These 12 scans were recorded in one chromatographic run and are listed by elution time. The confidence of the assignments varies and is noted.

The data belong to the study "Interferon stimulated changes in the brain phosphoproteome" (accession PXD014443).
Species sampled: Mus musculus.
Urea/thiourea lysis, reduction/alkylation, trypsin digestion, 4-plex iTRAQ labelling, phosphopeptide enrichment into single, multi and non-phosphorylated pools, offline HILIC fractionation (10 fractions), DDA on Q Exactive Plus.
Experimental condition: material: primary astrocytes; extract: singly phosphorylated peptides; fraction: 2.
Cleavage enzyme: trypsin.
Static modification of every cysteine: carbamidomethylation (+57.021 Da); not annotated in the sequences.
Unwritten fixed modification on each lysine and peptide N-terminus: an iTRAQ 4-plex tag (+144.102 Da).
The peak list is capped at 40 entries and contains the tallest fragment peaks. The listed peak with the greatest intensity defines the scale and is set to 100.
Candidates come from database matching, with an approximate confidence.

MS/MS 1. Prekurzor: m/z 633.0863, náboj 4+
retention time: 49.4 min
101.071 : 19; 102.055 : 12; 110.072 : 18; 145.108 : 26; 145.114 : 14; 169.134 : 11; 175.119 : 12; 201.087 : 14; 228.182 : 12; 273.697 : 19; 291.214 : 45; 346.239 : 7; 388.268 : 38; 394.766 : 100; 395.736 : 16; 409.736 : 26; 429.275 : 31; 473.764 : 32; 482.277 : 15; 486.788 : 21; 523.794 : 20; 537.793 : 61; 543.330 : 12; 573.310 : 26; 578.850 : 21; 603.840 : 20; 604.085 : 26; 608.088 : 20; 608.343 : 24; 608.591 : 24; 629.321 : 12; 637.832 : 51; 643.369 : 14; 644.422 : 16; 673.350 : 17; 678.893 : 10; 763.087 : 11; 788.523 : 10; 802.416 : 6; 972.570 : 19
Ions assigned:
291.214 y1 +K
346.239 y3++ +QK
788.523 y4 +P
394.766 y4++
409.736 b5++
473.764 b6++ +Q
537.793 b7++ +Q
573.310 b8++ +A
637.832 b9++ +E
673.350 b10++ +A
273.697 y2-NH3++
429.275 y5-H3PO4++
972.570 y6-H3PO4
486.788 y6-H3PO4++
543.330 y7-H3PO4++
578.850 y8-H3PO4++
643.369 y9-H3PO4++
678.893 y10-H3PO4++
629.321 b9-NH3++
608.343 precursor-H3PO4++++
201.087 int. AE
101.071 imm. Q
102.055 imm. E
145.108 cleaved tag
608.591 precursor-H3PO4++++ 13C
Assignment: QGKSEQQAEALDS(ph)PQKK via the M+1 peak - near certain, 99%
Modifications: phosphorylation on S13
Formula: C93[13C]12H179N28[15N]4O37P
Source protein: Leucine-rich repeat flightless-interacting protein 1 (Lrrfip1, Q3UZ39)

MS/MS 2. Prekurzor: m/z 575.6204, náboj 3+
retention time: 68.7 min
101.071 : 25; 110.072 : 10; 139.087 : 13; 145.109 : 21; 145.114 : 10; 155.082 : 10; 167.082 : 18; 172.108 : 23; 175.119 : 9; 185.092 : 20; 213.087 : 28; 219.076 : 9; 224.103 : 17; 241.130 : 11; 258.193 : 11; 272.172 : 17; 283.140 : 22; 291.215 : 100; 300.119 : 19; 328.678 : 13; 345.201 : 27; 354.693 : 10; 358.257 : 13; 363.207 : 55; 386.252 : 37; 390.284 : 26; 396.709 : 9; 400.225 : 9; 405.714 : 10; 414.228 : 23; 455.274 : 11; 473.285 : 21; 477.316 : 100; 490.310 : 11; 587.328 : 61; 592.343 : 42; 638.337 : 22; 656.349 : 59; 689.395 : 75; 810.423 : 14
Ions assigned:
291.215 y1 +K
390.284 y2 +V
477.316 y3 +S
258.193 b1 +L
386.252 b3 +GA
473.285 b4 +S
587.328 b5 +N
400.225 y6-NH3++
455.274 b4-H2O
656.349 b6-H3PO4
810.423 b8-H3PO4
358.257 a3
155.082 int. PG
283.140 int. PGQ
101.071 imm. Q
145.109 cleaved tag
Assignment: LGASNS(ph)PGQPNSVK via the M+1 peak - likely, 65%

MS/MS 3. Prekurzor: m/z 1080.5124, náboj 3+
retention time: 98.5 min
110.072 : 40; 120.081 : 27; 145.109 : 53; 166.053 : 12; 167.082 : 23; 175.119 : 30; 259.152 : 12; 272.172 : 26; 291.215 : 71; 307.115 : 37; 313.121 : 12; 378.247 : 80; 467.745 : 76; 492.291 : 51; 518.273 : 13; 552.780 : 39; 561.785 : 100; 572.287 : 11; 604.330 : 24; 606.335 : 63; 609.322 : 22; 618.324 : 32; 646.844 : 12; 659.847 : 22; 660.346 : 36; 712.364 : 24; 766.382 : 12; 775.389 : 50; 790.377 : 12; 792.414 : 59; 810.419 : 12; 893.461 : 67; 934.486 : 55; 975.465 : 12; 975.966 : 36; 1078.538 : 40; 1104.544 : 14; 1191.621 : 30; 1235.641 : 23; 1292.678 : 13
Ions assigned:
291.215 y1 +K
378.247 y2 +S
492.291 y3 +N
606.335 y4 +N
792.414 y5 +W
893.461 y6 +T
1078.538 y8 +GQ
1191.621 y9 +L
259.152 b1 +N
934.486 b6
467.745 b6++
518.273 b7++ +T
561.785 b8++ +S
1235.641 b9 +L
618.324 b9++
712.364 b11++ +TS
775.389 y5-NH3
1104.544 b8-H2O
552.780 b8-H2O++
609.322 b9-H2O++
659.847 b10-H2O++
660.346 b10-NH3++
975.465 b17-H3PO4++
145.109 cleaved tag
975.966 b17-H3PO4++ 13C
Assignment: NNSSKDTSLTSGS(ph)PTSDLGQTWNNSK via the M+1 peak - likely, 70%; else NNSSKDTSLT(ph)SGSPTSDLGQTWNNSK via the M+1 peak - long shot, 15%; else NNSSKDTS(ph)LTSGSPTSDLGQTWNNSK via the M+1 peak - long shot, 5%
The doubt is over which residue is modified.
Source protein: Protein prune homolog 2 (Prune2, Q52KR3)

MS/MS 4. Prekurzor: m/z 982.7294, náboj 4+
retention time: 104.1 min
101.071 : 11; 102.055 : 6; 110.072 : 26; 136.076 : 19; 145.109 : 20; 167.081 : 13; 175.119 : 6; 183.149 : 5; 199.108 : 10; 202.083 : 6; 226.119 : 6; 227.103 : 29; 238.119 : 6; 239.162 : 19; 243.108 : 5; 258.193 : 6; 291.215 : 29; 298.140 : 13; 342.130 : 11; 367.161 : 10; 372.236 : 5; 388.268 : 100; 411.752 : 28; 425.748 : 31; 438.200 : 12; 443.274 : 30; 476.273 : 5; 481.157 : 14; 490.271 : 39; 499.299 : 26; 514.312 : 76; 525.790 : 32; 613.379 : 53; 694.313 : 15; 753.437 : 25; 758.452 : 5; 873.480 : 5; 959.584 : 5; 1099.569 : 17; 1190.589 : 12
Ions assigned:
291.215 y1 +K
388.268 y2 +P
758.452 y5 +LEQ
873.480 y6 +D
1099.569 y8 +PE
258.193 b1 +I
372.236 b2 +N
443.274 b3 +A
514.312 b4 +A
613.379 b5 +V
499.299 y3-NH3
753.437 b7-H3PO4
199.108 int. TP
202.083 int. SN
226.119 int. QP
227.103 int. PE
243.108 int. NQ
298.140 int. PEA
342.130 int. PED
101.071 imm. Q
102.055 imm. E
110.072 imm. H
145.109 cleaved tag
Assignment: INAAVAS(ph)PEAASNQPEAASTHPVTTSTPEDLEQPK via the M+1 peak - likely, 75%; else INAAVAS(ph)PEAASN(deam)QPEAASTHPVTTSTPEDLEQPK - long shot, 10%
Either deamidation, or the instrument picked a heavier isotope.
Source protein: Protein PML (Pml, Q60953)

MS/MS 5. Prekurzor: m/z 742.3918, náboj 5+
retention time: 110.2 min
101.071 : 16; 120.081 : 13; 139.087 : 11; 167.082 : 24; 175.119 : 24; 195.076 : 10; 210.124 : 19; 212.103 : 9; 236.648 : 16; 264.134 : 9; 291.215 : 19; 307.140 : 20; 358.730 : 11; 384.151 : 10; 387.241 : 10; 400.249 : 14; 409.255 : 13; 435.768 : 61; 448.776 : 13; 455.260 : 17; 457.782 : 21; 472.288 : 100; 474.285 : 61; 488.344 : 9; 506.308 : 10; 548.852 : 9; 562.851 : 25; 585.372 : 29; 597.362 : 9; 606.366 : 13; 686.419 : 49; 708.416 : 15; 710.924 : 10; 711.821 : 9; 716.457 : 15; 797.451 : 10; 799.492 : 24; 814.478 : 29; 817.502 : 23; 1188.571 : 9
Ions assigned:
175.119 y1 +R
472.288 y4 +PSL
236.648 y4++
585.372 y5 +L
686.419 y6 +T
814.478 y7 +Q
488.344 b2 +AK
716.457 b4 +VE
358.730 b4++
817.502 b5 +T
409.255 b5++
457.782 b6++ +P
506.308 b7++ +P
562.851 b8++ +L
606.366 b9++ +S
455.260 y4-NH3
797.451 y7-NH3
799.492 b5-H2O
400.249 b5-H2O++
448.776 b6-H2O++
597.362 b9-H2O++
212.103 int. GPG
101.071 imm. Q
Assignment: AKVETPPLSAS(ph)PPQQRPPGPGTGDSAQTLPSLR via the M+2 peak - toss-up, 55%; else AKVETPPLS(ph)ASPPQQRPPGPGTGDSAQTLPSLR via the M+2 peak - long shot, 15%; else AKVETPPLSASPPQQRPPGPGTGDS(ph)AQTLPSLR via the M+2 peak - long shot, 10%
The doubt is over which residue is modified.

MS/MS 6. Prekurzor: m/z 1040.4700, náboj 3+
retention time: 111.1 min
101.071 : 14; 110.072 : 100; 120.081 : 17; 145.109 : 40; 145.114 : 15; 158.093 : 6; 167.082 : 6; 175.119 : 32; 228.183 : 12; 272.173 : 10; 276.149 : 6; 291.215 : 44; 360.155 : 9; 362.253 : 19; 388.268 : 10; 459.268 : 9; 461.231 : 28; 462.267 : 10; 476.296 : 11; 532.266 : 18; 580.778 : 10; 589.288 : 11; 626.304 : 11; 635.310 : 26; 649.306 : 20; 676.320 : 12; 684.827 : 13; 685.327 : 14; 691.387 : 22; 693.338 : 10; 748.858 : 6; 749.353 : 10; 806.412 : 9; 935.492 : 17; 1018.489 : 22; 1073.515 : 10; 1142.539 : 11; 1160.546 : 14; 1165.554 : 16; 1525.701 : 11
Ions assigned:
291.215 y1 +K
362.253 y2 +A
476.296 y3 +N
691.387 y5 +SQ
806.412 y6 +D
1018.489 y8 +PD
1165.554 y9 +F
276.149 b1 +M
461.231 b3 +GQ
532.266 b4 +A
589.288 b5 +G
676.320 b6 +S
459.268 y3-NH3
1073.515 b10-H3PO4
1160.546 b11-H3PO4
649.306 b12-H3PO4++
684.827 b13-H3PO4++
748.858 b14-H3PO4++
360.155 int. PFD
101.071 imm. Q
110.072 imm. H
120.081 imm. F
145.109 cleaved tag
685.327 b13-H3PO4++ 13C
749.353 b14-H3PO4++ 13C
Assignment: MGQAGST(ph)ISNSHAQPFDFPDDSQNAK via the M+1 peak - likely, 65%; else MGQAGSTIS(ph)NSHAQPFDFPDDSQNAK via the M+1 peak - long shot, 25%
The doubt is over which residue is modified.
Source protein: Gap junction alpha-1 protein (Gja1, P23242)

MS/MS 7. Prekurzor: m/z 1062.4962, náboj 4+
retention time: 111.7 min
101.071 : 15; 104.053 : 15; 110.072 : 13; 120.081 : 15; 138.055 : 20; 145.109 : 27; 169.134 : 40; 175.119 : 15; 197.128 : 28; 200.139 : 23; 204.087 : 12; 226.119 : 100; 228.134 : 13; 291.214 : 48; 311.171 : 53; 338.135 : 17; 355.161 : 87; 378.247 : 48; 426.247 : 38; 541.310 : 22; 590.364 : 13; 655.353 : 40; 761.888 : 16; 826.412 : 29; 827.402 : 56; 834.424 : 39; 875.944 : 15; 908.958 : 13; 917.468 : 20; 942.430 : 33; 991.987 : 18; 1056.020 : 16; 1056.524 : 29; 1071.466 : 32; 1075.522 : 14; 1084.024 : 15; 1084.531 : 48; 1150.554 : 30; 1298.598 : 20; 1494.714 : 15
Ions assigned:
291.214 y1 +K
378.247 y2 +S
541.310 y3 +Y
655.353 y4 +N
827.402 y6 +GD
942.430 y7 +D
1071.466 y8 +E
1298.598 y10 +NI
1494.714 y12 +PV
834.424 b6-H3PO4
761.888 b11-H3PO4++
826.412 b12-H3PO4++
875.944 b13-H3PO4++
991.987 b15-H3PO4++
1056.020 b16-H3PO4++
1084.531 b17-H3PO4++
169.134 int. PV-CO
197.128 int. PV
200.139 int. NI-CO
226.119 int. PQ
228.134 int. NI
311.171 int. PVN
355.161 int. PQE
101.071 imm. Q
104.053 imm. M
145.109 cleaved tag
1056.524 b16-H3PO4++ 13C
Assignment: RYVSS(ph)DGTEKEEVTMQGMPQEPVNIEDGDNYSK via the M+2 peak - toss-up, 45%; else RYVS(ph)SDGTEKEEVTMQGMPQEPVNIEDGDNYSK via the M+2 peak - toss-up, 40%; else RYVSSDGT(ph)EKEEVTMQGMPQEPVNIEDGDNYSK via the M+2 peak - long shot, 10%
The doubt is over which residue is modified.
Source protein: Ankyrin-2 (Ank2, Q8C8R3)

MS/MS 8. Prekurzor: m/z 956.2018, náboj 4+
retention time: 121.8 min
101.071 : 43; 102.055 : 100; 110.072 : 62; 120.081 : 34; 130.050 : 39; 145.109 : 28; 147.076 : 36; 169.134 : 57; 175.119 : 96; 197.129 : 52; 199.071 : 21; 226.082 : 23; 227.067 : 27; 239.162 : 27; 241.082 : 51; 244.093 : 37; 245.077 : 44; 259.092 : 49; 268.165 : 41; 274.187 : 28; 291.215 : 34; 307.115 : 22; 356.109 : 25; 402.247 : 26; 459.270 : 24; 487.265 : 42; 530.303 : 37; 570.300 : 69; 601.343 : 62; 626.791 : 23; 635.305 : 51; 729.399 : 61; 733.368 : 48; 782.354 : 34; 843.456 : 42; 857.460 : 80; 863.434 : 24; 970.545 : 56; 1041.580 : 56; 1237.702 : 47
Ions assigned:
175.119 y1 +R
274.187 y2 +V
402.247 y3 +Q
530.303 y4 +Q
601.343 y5 +A
729.399 y6 +Q
857.460 y7 +Q
970.545 y8 +L
1041.580 y9 +A
1237.702 y11 +PV
843.456 b7
635.305 b12-H3PO4++
782.354 b14-H2O++
863.434 b16-H3PO4++
169.134 int. PV-CO
197.129 int. PV
227.067 int. ED-H2O
241.082 int. EE-H2O
245.077 int. ED
259.092 int. EE
268.165 int. PVA
101.071 imm. Q
102.055 imm. E
145.109 cleaved tag
Assignment: RGNNSAVGS(ph)NADLTIEEDEEEEPVALQQAQQVR via the M+1 peak - likely, 80%; else RGNNS(ph)AVGSNADLTIEEDEEEEPVALQQAQQVR via the M+1 peak - long shot, 5%
The doubt is over which residue is modified.
Source protein: Caveolae-associated protein 2 (Cavin2, Q63918)

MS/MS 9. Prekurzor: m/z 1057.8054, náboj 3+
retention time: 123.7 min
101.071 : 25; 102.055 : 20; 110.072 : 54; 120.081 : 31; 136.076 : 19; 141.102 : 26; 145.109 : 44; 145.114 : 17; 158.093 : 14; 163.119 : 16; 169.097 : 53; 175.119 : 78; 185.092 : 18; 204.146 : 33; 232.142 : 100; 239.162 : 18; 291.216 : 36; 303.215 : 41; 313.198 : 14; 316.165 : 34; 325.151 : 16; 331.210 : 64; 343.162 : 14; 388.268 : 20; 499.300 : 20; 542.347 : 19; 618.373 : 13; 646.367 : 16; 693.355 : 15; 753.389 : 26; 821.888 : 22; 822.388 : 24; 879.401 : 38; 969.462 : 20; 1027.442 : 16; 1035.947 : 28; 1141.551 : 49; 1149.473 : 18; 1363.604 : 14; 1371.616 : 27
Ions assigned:
175.119 y1 +R
753.389 y6
969.462 y8 +SE
1141.551 y10 +TA
821.888 y14++
879.401 y15++ +D
232.142 b1 +S
331.210 b2 +V
499.300 b4 +PA
646.367 b5 +F
158.093 y1-NH3
1035.947 y18-H3PO4++
1371.616 y24-H3PO4++
313.198 b2-H2O
204.146 a1
303.215 a2
618.373 a5
141.102 int. PA-CO
169.097 int. PA
316.165 int. PAF
101.071 imm. Q
102.055 imm. E
120.081 imm. F
136.076 imm. Y
145.109 cleaved tag
822.388 y14++ 13C
Assignment: SVPAFLQDES(ph)DDRETDTASESSYQLR via the M+1 peak - very likely, 90%
Modifications: phosphorylation on S10
Formula: C126[13C]3H201N35[15N]O55P
Source protein: Synaptotagmin-like protein 2 (Sytl2, Q99N50)

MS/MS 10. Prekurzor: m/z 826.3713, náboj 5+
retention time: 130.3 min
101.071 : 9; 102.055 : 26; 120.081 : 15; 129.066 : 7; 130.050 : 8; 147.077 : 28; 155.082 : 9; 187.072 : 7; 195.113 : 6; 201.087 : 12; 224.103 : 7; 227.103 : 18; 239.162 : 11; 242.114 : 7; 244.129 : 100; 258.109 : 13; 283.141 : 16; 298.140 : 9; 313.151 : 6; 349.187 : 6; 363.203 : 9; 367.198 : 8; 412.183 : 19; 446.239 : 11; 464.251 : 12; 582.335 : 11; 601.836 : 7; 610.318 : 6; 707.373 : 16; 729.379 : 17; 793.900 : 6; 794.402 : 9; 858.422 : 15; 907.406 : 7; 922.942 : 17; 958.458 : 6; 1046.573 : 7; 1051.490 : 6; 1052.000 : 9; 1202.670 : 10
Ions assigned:
147.077 y1 +Q
244.129 y2 +P
610.318 y6
707.373 y7 +P
1046.573 b7
1202.670 b9 +GV
601.836 b9++
907.406 b14++
129.066 y1-H2O
130.050 y1-NH3
227.103 y2-NH3
729.379 b12-H3PO4++
793.900 b13-H3PO4++
858.422 b14-H3PO4++
922.942 b15-H3PO4++
958.458 b16-H3PO4++
1051.490 b18-H3PO4++
155.082 int. PG
187.072 int. EG
195.113 int. PP
201.087 int. EA
224.103 int. PGS-H2O
242.114 int. PGS
258.109 int. QE
283.141 int. PGQ
298.140 int. AEP
313.151 int. PGSA
363.203 int. APPP
367.198 int. PPAT
412.183 int. PGQE
464.251 int. PPPAT
101.071 imm. Q
102.055 imm. E
120.081 imm. F
794.402 b13-H3PO4++ 13C
1052.000 b18-H3PO4++ 13C
Assignment: QVFRLEEGVAS(ph)DEEEAEGAEPGSAPGQEPEAPPPATPQ via the M+1 peak - likely, 65%; else QVFRLEEGVAS(ph)DEEEAEGAEPGSAPGQ(deam)EPEAPPPATPQ - long shot, 20%
Either deamidation, or the instrument picked a heavier isotope.
Source protein: Myosin-14 (Myh14, Q6URW6)

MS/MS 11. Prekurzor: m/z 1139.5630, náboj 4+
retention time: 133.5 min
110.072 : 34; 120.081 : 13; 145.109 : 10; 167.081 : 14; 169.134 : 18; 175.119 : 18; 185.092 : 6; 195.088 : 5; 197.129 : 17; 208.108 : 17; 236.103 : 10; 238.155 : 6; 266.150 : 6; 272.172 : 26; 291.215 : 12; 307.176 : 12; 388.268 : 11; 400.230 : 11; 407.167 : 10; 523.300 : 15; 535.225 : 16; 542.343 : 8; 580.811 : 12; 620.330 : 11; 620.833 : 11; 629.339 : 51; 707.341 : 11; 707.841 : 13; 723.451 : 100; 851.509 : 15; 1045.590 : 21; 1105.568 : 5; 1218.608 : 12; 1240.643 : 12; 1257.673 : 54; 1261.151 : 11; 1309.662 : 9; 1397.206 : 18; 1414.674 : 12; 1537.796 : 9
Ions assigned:
175.119 y1 +R
272.172 y2 +P
400.230 y3 +Q
723.451 y6 +PLL
851.509 y7 +Q
1045.590 y9 +GH
523.300 y9++
580.811 y10++ +N(deam)
1257.673 y11 +P
629.339 y11++
1240.643 y11-NH3
707.341 b12-H3PO4++
1218.608 b22-H3PO4++
167.081 int. SP-H2O
169.134 int. PV-CO
185.092 int. SP
195.088 int. GH
197.129 int. PV
407.167 int. PN(deam)GH
535.225 int. PN(deam)GHQ
110.072 imm. H
145.109 cleaved tag
707.841 b12-H3PO4++ 13C
Assignment: RLAAQES(ph)SEAEDVTVDRGPVAQLS(ph)SSPVLPN(deam)GHQPLLQPR via the M+1 peak - very likely, 90%
Modifications: phosphorylation on S7, phosphorylation on S24 and deamidation on N31
Formula: C185[13C]3H311N56[15N]O70P2
Source protein: WASH complex subunit 2 (Washc2, Q6PGL7)

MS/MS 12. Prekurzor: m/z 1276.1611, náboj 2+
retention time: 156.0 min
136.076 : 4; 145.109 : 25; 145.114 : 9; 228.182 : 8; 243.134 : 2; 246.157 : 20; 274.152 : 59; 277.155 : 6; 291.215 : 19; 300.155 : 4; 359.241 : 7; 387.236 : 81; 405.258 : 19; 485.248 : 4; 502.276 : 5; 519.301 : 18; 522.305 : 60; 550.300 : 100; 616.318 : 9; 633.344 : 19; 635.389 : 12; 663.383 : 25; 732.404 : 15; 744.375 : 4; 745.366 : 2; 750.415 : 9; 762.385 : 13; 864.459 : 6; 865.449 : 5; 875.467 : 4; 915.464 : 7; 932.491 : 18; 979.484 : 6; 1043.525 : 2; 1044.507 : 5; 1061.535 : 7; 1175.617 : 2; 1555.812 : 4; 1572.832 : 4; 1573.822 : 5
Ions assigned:
291.215 y1 +K
405.258 y2 +N
519.301 y3 +N
633.344 y4 +N
762.385 y5 +E
875.467 y6 +L
932.491 y7 +G
1061.535 y8 +E
1572.832 y13
274.152 b1 +E
387.236 b2 +L
550.300 b3 +Y
663.383 b4 +L
750.415 b5 +S
864.459 b6 +N
979.484 b7 +N(deam)
502.276 y3-NH3
616.318 y4-NH3
744.375 y5-H2O
745.366 y5-NH3
915.464 y7-NH3
1043.525 y8-H2O
1044.507 y8-NH3
1555.812 y13-NH3
732.404 b5-H2O
246.157 a1
359.241 a2
522.305 a3
635.389 a4
243.134 int. IE
277.155 int. LY
300.155 int. GIE
136.076 imm. Y
145.109 cleaved tag
1573.822 y13 13C
Assignment: ELYLSNN(deam)GIEVIEGLENNNK - very likely, 85%
Modifications: deamidation on N7
Formula: C105[13C]6H179N27[15N]2O39
Error: +0.8 ppm
Source protein: Protein phosphatase 1 regulatory subunit 7 (Ppp1r7, Q3UM45)